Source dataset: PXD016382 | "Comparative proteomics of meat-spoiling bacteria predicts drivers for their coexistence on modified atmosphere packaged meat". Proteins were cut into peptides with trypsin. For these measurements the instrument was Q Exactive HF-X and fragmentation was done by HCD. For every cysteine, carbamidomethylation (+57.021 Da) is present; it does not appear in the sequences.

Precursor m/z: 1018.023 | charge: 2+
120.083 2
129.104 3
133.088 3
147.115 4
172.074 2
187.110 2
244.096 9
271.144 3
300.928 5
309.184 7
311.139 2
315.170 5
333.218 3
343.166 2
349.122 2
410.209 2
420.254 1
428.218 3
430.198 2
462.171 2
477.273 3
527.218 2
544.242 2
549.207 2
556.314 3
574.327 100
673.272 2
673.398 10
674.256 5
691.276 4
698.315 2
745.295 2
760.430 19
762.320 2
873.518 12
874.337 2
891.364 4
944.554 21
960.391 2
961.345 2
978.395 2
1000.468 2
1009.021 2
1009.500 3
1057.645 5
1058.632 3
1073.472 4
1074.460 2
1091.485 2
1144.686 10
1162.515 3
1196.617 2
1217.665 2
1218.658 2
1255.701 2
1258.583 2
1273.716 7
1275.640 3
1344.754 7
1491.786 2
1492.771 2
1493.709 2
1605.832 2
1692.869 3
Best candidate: AGDVSNM[+15.9949]AESIALSVPGSSVK [0.99]
Modified residues: oxidation on M7
Chemical formula: C84H143N23O33S
Calculated monoisotopic mass: 2033.9939 Da
Bonds covered: 17 of 20
From protein: WxL domain-containing protein (RAK27_13215, A0AAW9K848)
Protein positions: 219-239
Residues the ladder does not order: A1-D3, S19-V20
Interpreted peaks: 147.115 y1 +K; 333.218 y3 +SV; 420.254 y4 +S; 477.273 y5 +G; 574.327 y6 +P; 673.398 y7 +V; 760.430 y8 +S; 873.518 y9 +L; 944.554 y10 +A; 1057.645 y11 +I; 1273.716 y13 +ES; 1344.754 y14 +A; 1491.786 y15 +M[+15.9949]; 1605.832 y16 +N; 1692.869 y17 +S; 244.096 b3 +AGD; 343.166 b4 +V; 430.198 b5 +S; 544.242 b6 +N; 691.276 b7 +M[+15.9949]; 762.320 b8 +A; 891.364 b9 +E; 978.395 b10 +S; 1091.485 b11 +I; 1162.515 b12 +A; 129.104 y1-H2O; 556.314 y6-H2O; 1255.701 y13-H2O; 527.218 b6-NH3; 673.272 b7-H2O; 674.256 b7-NH3; 698.315 b8-CH4SO; 745.295 b8-NH3; 874.337 b9-NH3; 960.391 b10-H2O; 1073.472 b11-H2O; 1074.460 b11-NH3; 1258.583 b13-NH3; 315.170 a4; 1009.021 parent-H2O(2+); 1009.500 parent-NH3(2+); 187.110 int(VS); 349.122 int(SNM[+15.9949]); 428.218 int(PGSSV); 462.171 int(NM[+15.9949]AE)